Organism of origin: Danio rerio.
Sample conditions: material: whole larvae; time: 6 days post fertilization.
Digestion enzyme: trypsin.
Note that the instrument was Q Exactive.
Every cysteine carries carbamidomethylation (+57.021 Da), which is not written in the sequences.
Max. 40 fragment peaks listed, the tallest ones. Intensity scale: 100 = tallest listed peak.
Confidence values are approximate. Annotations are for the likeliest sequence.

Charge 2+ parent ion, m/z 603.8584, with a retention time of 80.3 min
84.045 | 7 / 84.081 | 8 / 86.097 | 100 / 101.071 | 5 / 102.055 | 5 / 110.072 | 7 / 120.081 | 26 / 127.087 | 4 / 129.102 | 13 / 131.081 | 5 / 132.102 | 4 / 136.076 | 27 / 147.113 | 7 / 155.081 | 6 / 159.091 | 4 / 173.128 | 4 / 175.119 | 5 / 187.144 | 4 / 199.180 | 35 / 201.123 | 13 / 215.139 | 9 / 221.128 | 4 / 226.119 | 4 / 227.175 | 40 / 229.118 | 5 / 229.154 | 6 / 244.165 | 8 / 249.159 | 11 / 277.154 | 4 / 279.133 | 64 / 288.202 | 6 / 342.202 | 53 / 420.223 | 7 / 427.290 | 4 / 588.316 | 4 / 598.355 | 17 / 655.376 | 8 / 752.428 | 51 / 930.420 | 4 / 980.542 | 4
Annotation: {"84.081": "immonium K-NH3", "86.097": "immonium L/I", "127.087": "int PG-CO", "129.102": "y1-H2O", "147.113": "y1", "155.081": "int PG", "199.180": "a2", "201.123": "int LD-CO", "227.175": "b2", "229.118": "int LD", "229.154": "y2-NH3", "342.202": "b3", "420.223": "int PGPPA", "598.355": "y6", "655.376": "y7", "752.428": "y8", "980.542": "y10"}
ID: ILDIPGPPASVK
Probability correct: 0.99
Competing matches: none close
Modified residues: none; Elemental formula: C56H95N13O16; Monoisotopic mass: 1205.7020 Da; Explained intensity: 63%; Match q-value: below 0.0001; From protein: Titin isoform X1 (ttn.1, A0AC58GHJ4); Protein positions: 13705-13716; Order not shown by the fragments: P7-V11